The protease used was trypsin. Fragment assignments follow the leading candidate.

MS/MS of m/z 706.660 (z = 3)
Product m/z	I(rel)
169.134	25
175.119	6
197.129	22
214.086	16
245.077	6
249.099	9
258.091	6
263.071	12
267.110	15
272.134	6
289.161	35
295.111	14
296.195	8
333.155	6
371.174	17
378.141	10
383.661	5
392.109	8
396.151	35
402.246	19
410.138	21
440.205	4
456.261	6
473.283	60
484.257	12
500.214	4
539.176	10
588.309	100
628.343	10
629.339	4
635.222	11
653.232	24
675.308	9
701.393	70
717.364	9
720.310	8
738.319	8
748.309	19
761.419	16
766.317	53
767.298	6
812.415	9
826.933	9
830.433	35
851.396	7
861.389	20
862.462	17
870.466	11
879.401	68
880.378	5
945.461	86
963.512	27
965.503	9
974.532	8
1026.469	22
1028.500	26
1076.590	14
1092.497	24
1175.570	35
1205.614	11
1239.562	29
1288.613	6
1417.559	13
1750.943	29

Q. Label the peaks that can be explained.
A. 175.119 (y1), 245.077 (internal DE), 249.099 (b2-H2O), 258.091 (internal PC[+57.0215]), 263.071 (internal M[+15.9949]D), 267.110 (b2), 272.134 (y3-NH3), 289.161 (y3), 295.111 (internal FM[+15.9949]), 371.174 (internal PC[+57.0215]I), 378.141 (b3-H2O), 383.661 (b6++), 392.109 (internal M[+15.9949]DE), 396.151 (b3), 402.246 (y4), 410.138 (internal FM[+15.9949]D), 440.205 (b7++), 473.283 (y5), 484.257 (internal PC[+57.0215]II), 500.214 (internal EPC[+57.0215]I), 539.176 (internal FM[+15.9949]DE), 588.309 (y6), 635.222 (b5-H2O), 653.232 (b5), 701.393 (y7), 738.319 (a6), 748.309 (b6-H2O), 766.317 (b6), 830.433 (y8), 861.389 (b7-H2O), 879.401 (b7), 945.461 (y9), 1026.469 (b8), 1028.500 (y10-CH4SO), 1092.497 (y10), 1175.570 (y11-CH4SO), 1239.562 (y11)

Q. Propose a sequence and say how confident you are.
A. EHEPC[+57.0215]IIFM[+15.9949]DEIDAIGGR - near certain
Probable second peptide in the scan: GLPVVFGQIEITTGSGDAVKK [z=3] - 761.419 (y8), 862.462 (y9), 963.512 (y10), 1076.590 (y11)